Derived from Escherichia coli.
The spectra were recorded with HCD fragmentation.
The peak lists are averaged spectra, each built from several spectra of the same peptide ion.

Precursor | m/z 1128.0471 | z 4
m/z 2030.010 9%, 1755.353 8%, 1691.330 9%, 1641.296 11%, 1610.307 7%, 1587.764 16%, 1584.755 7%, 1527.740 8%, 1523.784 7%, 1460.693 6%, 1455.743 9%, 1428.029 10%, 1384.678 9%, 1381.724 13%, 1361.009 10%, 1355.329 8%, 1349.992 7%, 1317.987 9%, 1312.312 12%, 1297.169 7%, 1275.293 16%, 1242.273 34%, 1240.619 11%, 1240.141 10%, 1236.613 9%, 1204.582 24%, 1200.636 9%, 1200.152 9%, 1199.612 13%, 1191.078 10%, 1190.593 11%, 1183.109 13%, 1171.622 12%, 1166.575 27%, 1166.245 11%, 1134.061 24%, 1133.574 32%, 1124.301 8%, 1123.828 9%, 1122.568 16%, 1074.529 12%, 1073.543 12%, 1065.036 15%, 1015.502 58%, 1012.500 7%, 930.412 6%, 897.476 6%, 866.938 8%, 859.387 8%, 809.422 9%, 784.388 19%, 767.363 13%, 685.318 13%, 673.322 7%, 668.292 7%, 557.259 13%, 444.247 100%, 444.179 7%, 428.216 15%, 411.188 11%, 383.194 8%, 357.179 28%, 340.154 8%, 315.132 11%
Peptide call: LNEAEQVLDMFGDHFGLN[Deamidated]IVHVPAEDRFLSALAGENDPEAK
Posterior probability: 99%
Modifications: deamidation on N18; Theoretical neutral mass: 4508.1594 Da; Share of listed intensity explained: 60%; Bond coverage: 22 of 40; Source protein: GMP synthase [glutamine-hydrolyzing] (guaA, P04079); Position in protein: 267-307; Taxon: Escherichia coli
Fragment annotation:
| m/z | ion |
|---|---|
| 315.132 | int(NEA) |
| 340.154 | b3-NH3 |
| 357.179 | b3 |
| 411.188 | b4-NH3 |
| 428.216 | b4 |
| 444.179 | int(NEAE) |
| 444.247 | y4 |
| 557.259 | b5 |
| 668.292 | b6-NH3 |
| 673.322 | y6 |
| 685.318 | b6 |
| 767.363 | b7-NH3 |
| 784.388 | b7 |
| 809.422 | y15 2+ |
| 859.387 | y8 |
| 866.938 | y16 2+ |
| 897.476 | b8 |
| 930.412 | y9 |
| 1012.500 | b9 |
| 1015.502 | y19 2+ |
| 1065.036 | y20 2+ |
| 1133.574 | y21 2+ |
| 1134.061 | y21 2+ isotope |
| 1166.575 | y32 3+ |
| 1183.109 | y22 2+ |
| 1191.078 | b21 2+ |
| 1236.613 | b34 3+ |
| 1240.619 | b22 2+ |
| 1297.169 | y24 2+ |
| 1428.029 | y39 3+ |
| 1455.743 | y27 2+ |
| 1610.307 | y30 2+ |
| 2030.010 | y19 |